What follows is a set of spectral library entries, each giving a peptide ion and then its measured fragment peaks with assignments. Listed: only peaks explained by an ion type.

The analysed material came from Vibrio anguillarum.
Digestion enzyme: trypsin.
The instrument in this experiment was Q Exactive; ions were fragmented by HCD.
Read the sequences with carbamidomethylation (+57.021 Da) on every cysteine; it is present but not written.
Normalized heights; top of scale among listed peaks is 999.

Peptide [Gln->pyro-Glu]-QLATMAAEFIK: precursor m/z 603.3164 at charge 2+
84.045 (171)[a1]  84.081 (330)[Imm-K-NH3]  86.097 (999)[Imm-L/I]  101.071 (80)[Imm-Q]
102.055 (122)[Imm-E]  104.053 (251)[Imm-M]  115.087 (76)[internal AA-CO]  120.081 (427)[Imm-F]
129.102 (529)[y1-H2O]  130.086 (305)[y1-NH3]  143.082 (197)[internal AA]  145.097 (356)[internal AT-CO]
147.113 (549)[y1]  155.082 (317)[internal AT-H2O]  173.092 (330)[internal AT]  175.090 (49)[internal MA-CO]
197.129 (310)[a2]  201.087 (159)[internal AE]  203.085 (49)[internal MA]  205.101 (236)[internal TM-CO]
207.113 (81)[b2-H2O]  225.123 (140)[b2]  233.096 (88)[internal TM]  242.186 (69)[y2-H2O]
249.123 (58)[internal EF-CO]  260.197 (276)[y2]  268.166 (174)[a3]  272.124 (280)[internal AAE]
274.122 (67)[internal MAA]  277.118 (132)[internal EF]  296.161 (260)[b3]  304.132 (51)[internal ATM]
348.156 (224)[internal AEF]  369.213 (86)[a4]  379.198 (868)[b4-H2O]  397.208 (486)[b4]
403.164 (78)[internal MAAE]  407.265 (212)[y3]  419.193 (209)[internal AAEF]  482.252 (53)[y9-H2O^2]
510.238 (155)[b5-H2O]  528.249 (58)[b5]  536.308 (98)[y4]  607.345 (250)[y5]
678.382 (601)[y6]  809.423 (184)[y7]  910.468 (50)[y8]
Confidence: confident, 99%

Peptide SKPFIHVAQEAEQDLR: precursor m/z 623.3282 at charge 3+
175.119 (322)[y1]  198.124 (185)[b2-H2O]  199.108 (86)[b2-NH3]  216.134 (322)[b2]
288.203 (999)[y2]  531.290 (297)[y4]  648.321 (89)[y11^2]  660.332 (86)[y5]
731.368 (151)[y6]  826.926 (152)[y14^2]  860.411 (87)[y7]  1059.505 (318)[y9]
1158.572 (159)[y10]
Confidence: confident, 99%

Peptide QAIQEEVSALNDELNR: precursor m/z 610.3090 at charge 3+
131.082 (110)[internal SA-CO]  158.092 (155)[y1-NH3]  159.076 (173)[internal SA]  172.108 (106)[a2]
175.119 (725)[y1]  200.103 (250)[b2]  228.135 (311)[internal LN]  230.078 (204)[internal ND]
241.082 (249)[internal EE-H2O]  242.150 (223)[internal IQ]  245.077 (122)[internal DE]  258.109 (299)[internal QE]
259.092 (211)[internal EE]  272.136 (272)[y2-NH3]  289.162 (348)[y2]  295.177 (132)[b3-H2O]
296.161 (194)[b3-NH3]  313.187 (375)[b3]  359.120 (120)[internal NDE]  369.141 (154)[internal QEE-H2O]
387.151 (320)[internal QEE]  402.246 (525)[y3]  424.218 (162)[b4-NH3]  441.245 (130)[b4]
513.278 (174)[y4-H2O]  531.290 (723)[y4]  552.277 (133)[b5-H2O]  553.264 (112)[b5-NH3]
570.288 (195)[b5]  646.316 (480)[y5]  681.318 (215)[b6-H2O]  699.331 (309)[b6]
743.333 (195)[y6-NH3]  760.359 (999)[y6]  867.420 (122)[b8-H2O]  873.445 (278)[y7]
944.480 (139)[y8]  1031.510 (231)[y9]
Confidence: confident, 99%

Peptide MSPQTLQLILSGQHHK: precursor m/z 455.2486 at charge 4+
129.103 (994)[y1-H2O]  130.086 (415)[y1-NH3]  147.113 (582)[y1]  191.085 (404)[a2]
219.080 (263)[b2]  266.162 (446)[y2-H2O]  284.172 (410)[y2]  309.156 (991)[internal PQT-H2O]
327.166 (799)[internal PQT]  347.175 (373)[y6^2]  355.235 (210)[internal LQL]  403.717 (519)[y7^2]
410.178 (214)[internal SGQH]  421.231 (316)[y3]  444.191 (271)[b4]  527.228 (440)[b5-H2O]
545.238 (326)[b5]  568.310 (173)[internal PQTLQ]  572.318 (344)[y10-NH3^2]  606.311 (356)[y5]
693.344 (999)[y6]  806.426 (704)[y7]
Confidence: confident, 99%